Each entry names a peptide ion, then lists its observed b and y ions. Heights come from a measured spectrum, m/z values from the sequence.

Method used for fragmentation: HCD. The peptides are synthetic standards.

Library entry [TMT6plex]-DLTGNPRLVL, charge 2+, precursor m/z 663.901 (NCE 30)
'132.102': 20 = y1
'231.170': 150 = y2
'344.254': 10 = y3
'345.197': 740 = b1
'458.281': 230 = b2
'492.277': 910 = b7^2
'548.819': 320 = b8^2
'559.329': 180 = b3
'597.408': 230 = y5
'598.353': 1000 = b9^2
'616.350': 100 = b4
'711.451': 50 = y6
'730.393': 670 = b5
'768.473': 120 = y7
'869.520': 160 = y8
'982.604': 260 = y9

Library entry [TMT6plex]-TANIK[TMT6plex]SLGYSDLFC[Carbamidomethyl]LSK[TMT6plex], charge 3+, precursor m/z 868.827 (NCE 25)
'331.218': 40 = b1
'376.276': 210 = y1
'463.308': 280 = y2
'493.824': 80 = b5^2
'537.340': 60 = b6^2
'576.392': 160 = y3
'593.882': 310 = b7^2
'622.392': 140 = b8^2
'703.924': 260 = b9^2
'736.422': 280 = y4
'747.440': 130 = b10^2
'804.953': 1000 = b11^2
'861.496': 450 = b12^2
'883.491': 310 = y5
'935.030': 410 = b13^2
'988.550': 60 = y13^2
'996.575': 410 = y6
'1015.045': 250 = b14^2
'1071.587': 300 = b15^2
'1102.114': 70 = y15^2
'1111.602': 80 = y7
'1115.103': 200 = b16^2
'1137.632': 100 = y16^2
'1198.634': 140 = y8
'1418.719': 130 = y10

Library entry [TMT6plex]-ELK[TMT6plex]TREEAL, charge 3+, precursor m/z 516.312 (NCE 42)
'132.102': 556 = y1
'203.139': 293 = y2
'359.213': 414 = b1
'415.281': 1000 = b3^2
'465.805': 424 = b4^2
'472.297': 172 = b2
'538.319': 202 = y7^2
'594.861': 434 = y8^2
'672.898': 111 = b7^2
'718.373': 111 = y6

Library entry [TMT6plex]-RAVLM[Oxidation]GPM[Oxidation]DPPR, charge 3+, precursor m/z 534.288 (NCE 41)
'175.119': 450 = y1
'193.639': 20 = b1^2
'229.158': 20 = b2^2
'272.172': 70 = y2
'278.692': 30 = b3^2
'335.234': 50 = b4^2
'364.673': 10 = y6^2
'369.224': 1000 = y3
'386.271': 20 = b1
'408.752': 30 = b5^2
'437.263': 40 = b6^2
'485.789': 20 = b7^2
'556.377': 30 = b3
'616.820': 10 = b9^2
'669.461': 30 = b4
'873.518': 10 = b6

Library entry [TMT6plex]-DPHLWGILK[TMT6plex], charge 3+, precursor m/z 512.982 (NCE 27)
'290.158': 434 = b3^2
'345.197': 1000 = b1
'346.700': 453 = b4^2
'376.276': 302 = y1
'423.276': 76 = y5^2
'439.740': 264 = b5^2
'442.250': 19 = b2
'468.250': 547 = b6^2
'479.818': 38 = y6^2
'489.360': 509 = y2
'524.792': 245 = b7^2
'548.347': 38 = y7^2
'579.309': 321 = b3
'581.335': 76 = b8^2
'596.874': 830 = y8^2
'602.444': 132 = y3
'659.465': 585 = y4
'692.393': 189 = b4
'845.545': 302 = y5
'958.629': 57 = y6

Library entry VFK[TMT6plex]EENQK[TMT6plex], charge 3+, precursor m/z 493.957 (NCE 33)
'247.144': 170 = b2
'302.705': 180 = b3^2
'367.226': 50 = b4^2
'376.276': 930 = y1
'488.769': 50 = b6^2
'504.334': 640 = y2
'604.402': 220 = b3
'617.364': 980 = y6^2
'618.377': 1000 = y3
'690.898': 220 = y7^2
'733.445': 130 = b4
'747.420': 220 = y4
'862.487': 90 = b5
'876.462': 60 = y5
'976.530': 60 = b6

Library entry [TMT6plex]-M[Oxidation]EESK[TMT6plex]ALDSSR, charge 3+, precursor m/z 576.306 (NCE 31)
'175.119': 220 = y1
'262.151': 20 = y2
'349.183': 1000 = y3
'377.206': 40 = b1
'464.210': 30 = y4
'503.298': 30 = y7^2
'506.248': 50 = b2
'540.294': 100 = b5^2
'546.814': 180 = y8^2
'611.335': 120 = y9^2
'632.355': 100 = b7^2
'635.291': 50 = b3
'648.331': 30 = y6
'675.857': 160 = y10^2
'689.868': 880 = b8^2
'733.384': 80 = b9^2
'776.900': 150 = b10^2

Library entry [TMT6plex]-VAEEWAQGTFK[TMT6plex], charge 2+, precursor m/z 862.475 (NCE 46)
'329.239': 1000 = b1
'376.276': 450 = y1
'400.276': 640 = b2
'523.344': 240 = y2
'529.318': 860 = b3
'624.392': 100 = y3
'658.361': 960 = b4
'681.413': 200 = y4
'809.472': 60 = y5
'844.440': 250 = b5
'880.509': 70 = y6
'915.477': 120 = b6
'1043.536': 40 = b7
'1066.588': 20 = y7
'1100.557': 20 = b8